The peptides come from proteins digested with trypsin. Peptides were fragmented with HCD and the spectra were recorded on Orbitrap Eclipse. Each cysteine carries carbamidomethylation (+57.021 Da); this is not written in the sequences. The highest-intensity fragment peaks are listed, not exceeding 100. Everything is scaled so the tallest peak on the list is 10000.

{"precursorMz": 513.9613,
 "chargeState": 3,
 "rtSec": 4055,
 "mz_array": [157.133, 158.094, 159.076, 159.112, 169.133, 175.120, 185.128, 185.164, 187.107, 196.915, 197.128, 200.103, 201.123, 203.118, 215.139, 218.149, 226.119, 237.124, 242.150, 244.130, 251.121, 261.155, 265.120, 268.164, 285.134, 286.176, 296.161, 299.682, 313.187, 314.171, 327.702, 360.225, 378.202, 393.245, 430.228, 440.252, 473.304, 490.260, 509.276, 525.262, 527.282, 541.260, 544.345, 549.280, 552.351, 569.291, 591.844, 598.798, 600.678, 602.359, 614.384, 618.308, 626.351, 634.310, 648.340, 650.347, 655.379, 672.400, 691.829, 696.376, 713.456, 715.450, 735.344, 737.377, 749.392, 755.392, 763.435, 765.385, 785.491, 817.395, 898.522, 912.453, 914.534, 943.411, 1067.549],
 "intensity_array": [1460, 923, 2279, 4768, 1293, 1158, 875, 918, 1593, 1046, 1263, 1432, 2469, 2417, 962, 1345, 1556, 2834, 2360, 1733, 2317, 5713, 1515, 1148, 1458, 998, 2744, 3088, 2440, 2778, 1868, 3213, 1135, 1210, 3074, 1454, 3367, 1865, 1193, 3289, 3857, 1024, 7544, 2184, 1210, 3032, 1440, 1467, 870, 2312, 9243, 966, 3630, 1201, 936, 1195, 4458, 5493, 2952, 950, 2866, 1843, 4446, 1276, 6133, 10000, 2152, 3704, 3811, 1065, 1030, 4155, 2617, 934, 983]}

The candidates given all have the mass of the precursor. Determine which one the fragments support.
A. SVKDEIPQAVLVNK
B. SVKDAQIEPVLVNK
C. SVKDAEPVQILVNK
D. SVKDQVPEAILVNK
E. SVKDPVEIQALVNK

(E)
b and y ions matched: 5 for A, 5 for B, 5 for C, 5 for D and 14 for E.

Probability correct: 99%
Fragment matches:
a2 159.11
b2 187.11
y2-NH3 244.13
y2 261.16
internal IQA 313.19
y3 360.23
b7 2+ 378.20
y7 2+ 393.25
b4 430.23
internal VKDP 440.25
y4 473.30
b9-NH3 2+ 490.26
b5-H2O 509.28
b5 527.28
y5 544.35
b6 626.35
y6-NH3 655.38
y6 672.40
b7-H2O 737.38
b7 755.39
y7 785.49
y8 914.53